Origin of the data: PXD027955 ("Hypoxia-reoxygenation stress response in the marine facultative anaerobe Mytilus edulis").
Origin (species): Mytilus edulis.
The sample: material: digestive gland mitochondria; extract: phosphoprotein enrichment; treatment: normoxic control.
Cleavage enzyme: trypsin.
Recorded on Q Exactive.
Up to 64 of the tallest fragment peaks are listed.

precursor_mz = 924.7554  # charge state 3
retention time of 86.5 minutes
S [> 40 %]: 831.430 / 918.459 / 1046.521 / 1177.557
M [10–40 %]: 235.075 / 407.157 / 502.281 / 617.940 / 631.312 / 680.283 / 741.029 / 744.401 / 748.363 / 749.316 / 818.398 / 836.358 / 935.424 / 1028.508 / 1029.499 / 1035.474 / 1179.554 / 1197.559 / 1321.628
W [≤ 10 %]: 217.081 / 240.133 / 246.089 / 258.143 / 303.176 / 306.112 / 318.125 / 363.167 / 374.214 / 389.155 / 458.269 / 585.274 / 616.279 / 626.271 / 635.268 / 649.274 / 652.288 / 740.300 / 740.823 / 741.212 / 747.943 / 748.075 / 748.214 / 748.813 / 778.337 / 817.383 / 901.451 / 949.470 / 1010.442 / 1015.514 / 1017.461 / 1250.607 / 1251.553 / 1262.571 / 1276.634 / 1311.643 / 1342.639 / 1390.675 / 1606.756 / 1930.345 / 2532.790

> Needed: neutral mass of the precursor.
The value is 2771.244 Da, the product of (m/z − 1.00728) and 3.

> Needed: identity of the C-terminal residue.
It is arginine (R).

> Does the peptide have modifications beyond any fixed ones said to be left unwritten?
Yes, it is modified: oxidation on M2.

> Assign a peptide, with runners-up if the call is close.
SM[+15.9949]ATLEEKESEMNVMQSSLEQAQR
Confidence: 99%

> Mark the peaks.
| m/z | ion |
|---|---|
| 303.176 | y2 |
| 374.214 | y3 |
| 502.281 | y4 |
| 631.312 | y5 |
| 744.401 | y6 |
| 831.430 | y7 |
| 918.459 | y8 |
| 1046.521 | y9 |
| 1177.557 | y10 |
| 1276.634 | y11 |
| 1390.675 | y12 |
| 235.075 | b2 |
| 306.112 | b3 |
| 407.157 | b4 |
| 649.274 | b6 |
| 778.337 | b7 |
| 1035.474 | b9 |
| 1251.553 | b11 |
| 626.271 | b11^2+ |
| 748.813 | b13^2+ |
| 901.451 | y8-NH3 |
| 1028.508 | y9-H2O |
| 1029.499 | y9-NH3 |
| 817.383 | y14-NH3^2+ |
| 389.155 | b4-H2O |
| 1017.461 | b9-H2O |
| 740.300 | b13-NH3^2+ |
| 217.081 | int. ES |
| 240.133 | int. EK-H2O |
| 246.089 | int. MN |
| 258.143 | int. EK |

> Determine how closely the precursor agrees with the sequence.
From the calculated m/z, 924.7543, an error of +1.1 ppm follows.